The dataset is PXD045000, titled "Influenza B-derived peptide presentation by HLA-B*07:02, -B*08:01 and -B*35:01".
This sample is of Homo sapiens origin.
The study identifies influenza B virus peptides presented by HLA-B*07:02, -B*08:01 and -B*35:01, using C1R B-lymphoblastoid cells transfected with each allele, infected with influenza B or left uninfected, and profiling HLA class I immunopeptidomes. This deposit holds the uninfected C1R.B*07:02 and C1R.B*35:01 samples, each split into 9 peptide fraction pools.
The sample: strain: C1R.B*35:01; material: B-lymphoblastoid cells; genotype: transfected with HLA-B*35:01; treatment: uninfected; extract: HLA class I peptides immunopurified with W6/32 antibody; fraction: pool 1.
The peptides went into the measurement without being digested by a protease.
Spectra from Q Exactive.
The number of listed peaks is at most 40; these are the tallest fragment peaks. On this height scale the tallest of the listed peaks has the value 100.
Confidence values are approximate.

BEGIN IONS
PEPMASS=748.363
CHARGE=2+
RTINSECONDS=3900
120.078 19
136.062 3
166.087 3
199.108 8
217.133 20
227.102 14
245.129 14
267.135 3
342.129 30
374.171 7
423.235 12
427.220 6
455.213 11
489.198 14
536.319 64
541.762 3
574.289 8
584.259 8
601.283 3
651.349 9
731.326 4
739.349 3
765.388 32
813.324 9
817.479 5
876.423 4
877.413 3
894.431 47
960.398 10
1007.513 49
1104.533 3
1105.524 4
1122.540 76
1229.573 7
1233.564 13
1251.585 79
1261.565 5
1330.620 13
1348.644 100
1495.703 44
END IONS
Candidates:
#1 FPEDLENDIRTF - 0.99
Elemental formula: C67H98N16O23; Matched intensity: 92%; Bonds covered: 11 of 11; Protein match: Histone acetyltransferase type B catalytic subunit (HAT1, O14929); Position in protein: 40-51; Taxon: Homo sapiens
Ion assignments: 1348.644 [y11], 1251.585 [y10], 1122.540 [y9], 536.319 [y4], 1007.513 [y8], 894.431 [y7], 1495.703 [p], 765.388 [y6], 342.129 [internal-PED], 217.133 [a2], 245.129 [b2], 489.198 [b4], 227.102 [internal-PE], 1233.564 [y10-H2O], 1330.620 [b11], 423.235 [y3], 455.213 [internal-PEDL], 960.398 [b8], 651.349 [y5], 584.259 [internal-PEDLE], 199.108 [internal-PE-CO], 374.171 [b3], 1229.573 [b10], 731.326 [b6], 876.423 [y7-H2O], 1105.524 [y9-NH3], 166.087 [y1], 267.135 [y2], 1104.533 [y9-H2O], 877.413 [y7-NH3], 739.349 [p-H2O 2+]